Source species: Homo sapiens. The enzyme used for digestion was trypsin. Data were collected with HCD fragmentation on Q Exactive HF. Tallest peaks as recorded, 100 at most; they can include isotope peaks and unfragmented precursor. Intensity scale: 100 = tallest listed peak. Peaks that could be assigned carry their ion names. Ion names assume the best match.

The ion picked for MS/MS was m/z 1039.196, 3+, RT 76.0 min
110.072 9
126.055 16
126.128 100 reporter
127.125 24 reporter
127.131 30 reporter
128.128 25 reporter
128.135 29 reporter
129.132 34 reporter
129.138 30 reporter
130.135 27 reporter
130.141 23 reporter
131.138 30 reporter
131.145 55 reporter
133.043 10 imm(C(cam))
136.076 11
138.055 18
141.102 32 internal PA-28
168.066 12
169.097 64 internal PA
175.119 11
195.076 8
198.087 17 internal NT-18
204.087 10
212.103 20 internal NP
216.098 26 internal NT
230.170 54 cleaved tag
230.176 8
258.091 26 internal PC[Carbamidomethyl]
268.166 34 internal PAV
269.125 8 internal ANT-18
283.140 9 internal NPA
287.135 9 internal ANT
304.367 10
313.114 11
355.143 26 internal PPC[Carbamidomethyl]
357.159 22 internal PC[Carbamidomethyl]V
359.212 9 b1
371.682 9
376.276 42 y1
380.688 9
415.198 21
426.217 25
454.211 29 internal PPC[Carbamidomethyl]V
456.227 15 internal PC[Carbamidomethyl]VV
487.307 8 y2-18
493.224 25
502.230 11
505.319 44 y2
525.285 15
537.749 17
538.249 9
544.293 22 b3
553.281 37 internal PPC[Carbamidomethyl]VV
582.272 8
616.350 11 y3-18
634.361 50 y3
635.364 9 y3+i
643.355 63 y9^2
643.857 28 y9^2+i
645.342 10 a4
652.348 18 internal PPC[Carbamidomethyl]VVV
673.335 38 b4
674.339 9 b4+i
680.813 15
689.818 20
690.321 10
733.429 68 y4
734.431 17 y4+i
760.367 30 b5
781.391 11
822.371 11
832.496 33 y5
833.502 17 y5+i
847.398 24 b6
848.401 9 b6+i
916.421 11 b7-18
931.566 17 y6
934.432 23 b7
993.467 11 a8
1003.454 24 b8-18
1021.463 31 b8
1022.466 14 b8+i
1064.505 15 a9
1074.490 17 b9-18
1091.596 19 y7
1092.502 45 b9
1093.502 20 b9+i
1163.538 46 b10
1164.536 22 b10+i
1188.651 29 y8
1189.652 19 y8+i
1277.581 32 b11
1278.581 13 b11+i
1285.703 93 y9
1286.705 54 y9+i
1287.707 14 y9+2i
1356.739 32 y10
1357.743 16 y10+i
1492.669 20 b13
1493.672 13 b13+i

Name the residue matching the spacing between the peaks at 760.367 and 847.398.
The peaks are 87.031 apart, matching serine (S) with residue mass 87.032.

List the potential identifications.
[TMT6plex]-EGQESSSSAANTNPAVAPPC[Carbamidomethyl]VVVEEK[TMT6plex] (very strong)

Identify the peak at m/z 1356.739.
m/z 1356.739 corresponds to y10, i.e. the last 10 residues (APPCVVVEEK), charge 1+.

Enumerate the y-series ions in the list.
y1, y2, y3, y4, y5, y6, y7, y8, y9 and y10.